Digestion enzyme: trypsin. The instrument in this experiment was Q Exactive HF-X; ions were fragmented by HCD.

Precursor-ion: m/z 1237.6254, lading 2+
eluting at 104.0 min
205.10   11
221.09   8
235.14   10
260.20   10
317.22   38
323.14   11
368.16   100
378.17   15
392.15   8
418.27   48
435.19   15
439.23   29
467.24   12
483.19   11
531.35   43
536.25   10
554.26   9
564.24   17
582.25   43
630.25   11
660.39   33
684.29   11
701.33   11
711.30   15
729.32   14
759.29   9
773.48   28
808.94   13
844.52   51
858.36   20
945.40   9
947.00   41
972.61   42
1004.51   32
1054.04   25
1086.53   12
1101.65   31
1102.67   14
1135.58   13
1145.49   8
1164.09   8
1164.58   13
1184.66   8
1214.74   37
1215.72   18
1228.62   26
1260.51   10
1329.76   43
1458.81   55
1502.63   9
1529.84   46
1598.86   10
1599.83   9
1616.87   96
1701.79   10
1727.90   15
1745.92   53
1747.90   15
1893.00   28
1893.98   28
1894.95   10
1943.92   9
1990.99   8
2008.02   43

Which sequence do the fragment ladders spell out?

The neutral mass calculated from the precursor m/z 1237.6254 and charge 2+ is 2473.236 Da.

y series | from C-terminus | start H2O + H+ (19.018):
y2 260.20: +241.18 = possibly K + L/I (order not shown)
y3 317.22: +57.02 = G
y4 418.27: +101.05 = T
y5 531.35: +113.08 = L/I
y6 660.39: +129.04 = E
y7 773.48: +113.09 = L/I
y8 844.52: +71.04 = A
y9 972.61: +128.09 = K
y10 1101.65: +129.04 = E
y11 1214.74: +113.09 = L/I
y12 1329.76: +115.02 = D
y13 1458.81: +129.05 = E
y14 1529.84: +71.03 = A
y15 1616.87: +87.03 = S
y16 1745.92: +129.05 = E
y17 1893.00: +147.08 = F
y18 2008.02: +115.02 = D
Subtract the last y ion from the whole peptide (MH+): 466.22 = an unread stretch

With a proton (1.007) as the starting point, the b ladder from the N-terminus reads:
b2 205.10: +204.09 = possibly F + G (order not shown)
b3 368.16: +163.06 = Y
b5 582.25: +214.09 = possibly D + V (order not shown)
b6 729.32: +147.07 = F
b7 858.36: +129.04 = E
b8 945.40: +87.04 = S
b10 1145.49: +200.09 = possibly A + E (order not shown)
b11 1260.51: +115.02 = D
b13 1502.63: +242.12 = possibly E + L/I, or K + N, or N + Q (order not shown)

Given the precursor mass, the b ion at 368.16 and the y ion at 2008.02 break bonds that are 99.07 apart: V

Reading, N- to C-terminus: {204.09}YVDFESAEDLEKALELTG{241.18} (unresolved stretches are given as masses). Leu and Ile weigh the same, so both are written L.

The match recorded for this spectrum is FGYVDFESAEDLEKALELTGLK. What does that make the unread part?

The gap of 204.09 is FG, calculated 204.090.
The gap of 241.18 is LK, calculated 241.179.
Calculated mass 2473.226 Da; observed 2473.236 Da.

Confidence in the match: firm
Peak assignments: 260.20 = y2, 317.22 = y3, 418.27 = y4, 531.35 = y5, 660.39 = y6, 773.48 = y7, 844.52 = y8, 972.61 = y9, 1101.65 = y10, 1214.74 = y11, 1329.76 = y12, 1458.81 = y13, 1529.84 = y14, 1616.87 = y15, 808.94 = y15++, 1745.92 = y16, 1893.00 = y17, 947.00 = y17++, 2008.02 = y18, 1004.51 = y18++, 1054.04 = y19++, 1135.58 = y20++, 1164.09 = y21++, 205.10 = b2, 368.16 = b3, 582.25 = b5, 729.32 = b6, 858.36 = b7, 945.40 = b8, 1145.49 = b10, 1260.51 = b11, 1502.63 = b13, 1943.92 = b17, 1164.58 = b21++, 1598.86 = y15-H2O, 1599.83 = y15-NH3, 1727.90 = y16-H2O, 1990.99 = y18-NH3, 564.24 = b5-H2O, 554.26 = a5, 701.33 = a6, 1228.62 = p-H2O++, 221.09 = int. GY, 378.17 = int. YVD, 392.15 = int. DFE, 435.19 = int. GYVD